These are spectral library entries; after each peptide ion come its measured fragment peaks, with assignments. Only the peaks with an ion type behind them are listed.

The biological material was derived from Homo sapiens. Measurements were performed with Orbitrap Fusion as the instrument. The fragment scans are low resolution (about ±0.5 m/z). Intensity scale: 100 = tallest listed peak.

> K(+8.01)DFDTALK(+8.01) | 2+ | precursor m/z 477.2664
{120.10, 41%} "imm. F";
{137.11, 100%} "y1-H2O";
{155.12, 30%} "y1";
{234.12, 12%} "b2-H2O";
{250.18, 5%} "y2-H2O";
{251.19, 8%} "y2-NH3";
{252.13, 9%} "b2";
{268.14, 16%} "y2";
{339.22, 7%} "y3";
{440.26, 13%} "y4";
{496.21, 5%} "b4-H2O";
{597.24, 6%} "b5-H2O";
{686.26, 6%} "b6";
{702.36, 12%} "y6";
{703.37, 6%} "y6 13C";
{817.41, 17%} "y7";
{818.40, 11%} "y7 13C"
How sure: secure